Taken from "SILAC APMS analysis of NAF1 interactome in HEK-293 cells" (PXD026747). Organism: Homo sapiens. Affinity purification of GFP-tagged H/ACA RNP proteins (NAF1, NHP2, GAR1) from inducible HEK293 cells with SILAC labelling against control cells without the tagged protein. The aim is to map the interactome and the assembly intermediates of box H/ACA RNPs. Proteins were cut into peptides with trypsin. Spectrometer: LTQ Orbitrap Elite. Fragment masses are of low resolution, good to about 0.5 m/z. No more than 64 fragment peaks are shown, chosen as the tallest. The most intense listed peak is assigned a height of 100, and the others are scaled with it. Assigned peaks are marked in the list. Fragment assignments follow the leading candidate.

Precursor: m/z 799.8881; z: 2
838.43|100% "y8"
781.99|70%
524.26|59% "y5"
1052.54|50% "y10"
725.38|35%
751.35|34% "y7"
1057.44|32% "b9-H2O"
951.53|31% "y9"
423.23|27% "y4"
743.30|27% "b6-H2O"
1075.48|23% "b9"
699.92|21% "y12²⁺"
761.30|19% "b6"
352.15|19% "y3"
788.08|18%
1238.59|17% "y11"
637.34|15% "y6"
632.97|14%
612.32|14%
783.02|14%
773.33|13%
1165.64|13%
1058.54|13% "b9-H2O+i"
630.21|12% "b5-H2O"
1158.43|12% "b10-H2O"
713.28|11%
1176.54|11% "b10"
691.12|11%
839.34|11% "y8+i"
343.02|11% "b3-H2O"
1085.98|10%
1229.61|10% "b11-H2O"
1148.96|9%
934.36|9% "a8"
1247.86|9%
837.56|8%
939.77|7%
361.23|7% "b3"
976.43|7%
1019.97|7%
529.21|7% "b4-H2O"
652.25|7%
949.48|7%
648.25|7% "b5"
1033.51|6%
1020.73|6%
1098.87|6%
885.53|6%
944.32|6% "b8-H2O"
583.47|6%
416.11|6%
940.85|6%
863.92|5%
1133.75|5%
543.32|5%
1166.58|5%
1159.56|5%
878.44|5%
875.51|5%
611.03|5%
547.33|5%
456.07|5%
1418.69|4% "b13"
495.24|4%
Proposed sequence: EAC(cam)WTISNITAGNR(+6)
Reliability: confident
Runners-up: none
Mods: carbamidomethylation on C3 and a heavy SILAC label on R14
Theoretical neutral mass: 1597.7614 Da
Explained intensity: 61%
Cleavages seen: 11 of 13
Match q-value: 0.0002
Order taken from the database: E1-A2, G12-N13